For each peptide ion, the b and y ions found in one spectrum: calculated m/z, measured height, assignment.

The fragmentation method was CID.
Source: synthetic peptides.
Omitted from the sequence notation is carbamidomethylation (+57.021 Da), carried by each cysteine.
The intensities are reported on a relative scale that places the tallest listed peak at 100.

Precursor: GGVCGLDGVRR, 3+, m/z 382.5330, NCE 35
115.050 1 b2
166.114 1 y2^2
175.119 1 y1
214.119 6 b3
244.159 10 y4^2
301.672 1 y5^2
331.220 1 y2
358.214 2 y6^2
374.149 6 b4
386.725 5 y7^2
430.288 1 y3
431.171 1 b5
466.740 100 y8^2
486.240 1 b10^2
487.310 1 y4
516.274 13 y9^2
544.255 1 b6
602.337 1 y5
659.282 1 b7
715.421 1 y6
716.303 1 b8
772.442 1 y7
815.372 1 b9

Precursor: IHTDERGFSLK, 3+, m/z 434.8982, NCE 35
147.113 1 y1
174.118 1 y3^2
234.116 4 b4^2
247.652 1 y4^2
251.150 15 b2
260.197 1 y2
276.163 1 y5^2
298.637 1 b5^2
347.229 1 y3
352.198 1 b3
354.214 6 y6^2
376.688 1 b6^2
405.199 1 b7^2
418.735 100 y7^2
467.225 40 b4
476.248 1 y8^2
478.733 1 b8^2
494.297 1 y4
522.249 2 b9^2
526.772 37 y9^2
551.319 1 y5
578.791 6 b10^2
595.302 9 y10^2
596.267 2 b5
707.420 1 y6
836.462 1 y7
951.489 1 y8
1043.490 1 b9

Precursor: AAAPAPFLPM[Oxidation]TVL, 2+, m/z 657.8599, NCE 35
214.119 5 b3
231.170 1 y2
311.171 5 b4
332.218 1 y3
382.208 44 b5
479.253 3 y4
479.261 3 b6
576.306 95 y5
626.330 50 b7
689.390 45 y6
739.414 100 b8
836.459 2 y7
836.466 2 b9
933.511 82 y8
983.502 4 b10
1004.549 1 y9
1084.550 8 b11
1101.601 36 y10
1172.638 1 y11
1183.618 6 b12

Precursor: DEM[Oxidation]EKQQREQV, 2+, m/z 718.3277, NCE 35
245.077 3 b2
246.145 2 y2
325.129 1 b5^2
375.187 3 y3
389.158 1 b6^2
392.112 11 b3
453.187 1 b7^2
458.254 9 y7^2
521.155 12 b4
522.775 8 y8^2
531.238 36 b8^2
531.289 36 y4
596.293 47 y9^2
649.250 5 b5
659.347 65 y5
659.788 65 b10^2
660.814 100 y10^2
777.308 10 b6
787.406 68 y6
905.367 7 b7
915.501 28 y7
1044.543 14 y8
1061.468 9 b8
1190.511 10 b9
1191.579 5 y9

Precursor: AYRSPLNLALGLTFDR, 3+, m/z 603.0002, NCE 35
175.119 1 y1
196.108 1 b3^2
219.111 1 y3^2
235.108 1 b2
269.635 1 y4^2
288.150 1 b5^2
290.146 4 y2
326.177 1 y5^2
344.692 1 b6^2
391.209 1 b3
401.714 1 b7^2
411.229 7 y7^2
437.214 41 y3
446.748 2 y8^2
458.256 15 b8^2
478.241 1 b4
493.775 35 b9^2
503.290 2 y9^2
538.262 32 y4
550.317 100 b10^2
560.311 2 y10^2
575.294 6 b5
578.827 27 b11^2
635.369 42 b12^2
651.346 20 y5
665.380 1 y12^2
685.893 75 b13^2
688.378 3 b6
708.367 68 y6
759.427 6 b14^2
802.421 2 b7
816.941 6 b15^2
821.452 21 y7
868.478 1 y15^2
892.489 4 y8
915.505 2 b8
986.542 8 b9
1005.573 1 y9
1099.626 1 b10
1119.616 1 y10
1156.647 1 b11
1269.731 1 b12

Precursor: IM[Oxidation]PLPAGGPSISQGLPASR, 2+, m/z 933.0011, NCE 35
262.151 1 y2
333.188 1 y3
358.180 2 b3
430.241 12 y4
471.264 10 b4
508.280 1 y10^2
543.325 3 y5
568.316 1 b5
585.317 1 y12^2
600.346 3 y6
639.353 2 b6
649.347 1 y14^2
696.375 3 b7
697.873 29 y15^2
728.405 3 y7
753.396 5 b8
754.415 3 y16^2
802.941 100 y17^2
815.437 11 y8
850.449 2 b9
876.459 5 y18^2
937.481 1 b10
1015.553 1 y10
1050.565 6 b11
1112.606 6 y11
1137.597 1 b12
1169.627 5 y12
1226.649 8 y13
1265.656 2 b13
1297.686 2 y14
1322.677 1 b14
1394.739 48 y15
1435.761 12 b15
1507.823 1 y16
1532.814 1 b16
1603.851 1 b17
1604.875 11 y17
1690.883 1 b18

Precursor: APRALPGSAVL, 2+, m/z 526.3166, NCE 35
169.097 1 b2
231.170 3 y2
255.163 1 b5^2
302.207 1 y3
303.690 1 b6^2
325.198 1 b3
332.200 1 b7^2
375.716 1 b8^2
389.239 1 y4
396.235 1 b4
411.235 28 b9^2
442.272 1 y9^2
446.261 1 y5
460.769 100 b10^2
490.798 1 y10^2
509.319 11 b5
543.314 9 y6
606.372 1 b6
656.398 1 y7
663.394 1 b7
727.435 1 y8
750.426 2 b8
821.463 19 b9
883.536 1 y9
920.531 2 b10

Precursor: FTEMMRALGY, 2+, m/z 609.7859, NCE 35
182.081 6 y1
239.103 45 y2
249.123 11 b2
290.166 1 y5^2
352.187 6 y3
378.166 9 b3
398.678 1 b6^2
421.207 1 y7^2
423.224 6 y4
434.196 2 b7^2
485.728 3 y8^2
490.738 15 b8^2
509.206 9 b4
519.249 18 b9^2
536.252 3 y9^2
579.325 20 y5
640.247 4 b5
710.365 25 y6
796.348 14 b6
841.406 24 y7
867.385 17 b7
970.448 39 y8
980.469 100 b8
1037.491 20 b9
1071.496 2 y9

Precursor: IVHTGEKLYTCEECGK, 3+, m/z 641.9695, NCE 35
204.134 1 y2
213.160 1 b2
226.137 1 b4^2
247.107 1 y4^2
319.169 1 b6^2
350.219 4 b3
364.165 2 y3
383.216 1 b7^2
391.644 1 y6^2
442.168 2 y7^2
451.266 3 b4
493.208 3 y4
508.288 2 b5
521.290 5 b9^2
523.700 3 y8^2
571.814 100 b10^2
580.242 5 y9^2
622.250 11 y5
637.330 1 b6
644.289 1 y10^2
651.829 1 b11^2
708.810 2 y11^2
716.350 3 b12^2
737.321 16 y12^2
765.425 2 b7
780.872 3 b13^2
782.281 5 y6
787.845 26 y13^2
856.374 27 y14^2
860.887 2 b14^2
878.509 2 b8
883.328 7 y7
889.398 2 b15^2
905.909 1 y15^2
1041.573 2 b9
1046.392 3 y8
1142.620 1 b10
1159.476 1 y9
1302.651 1 b11
1473.635 1 y12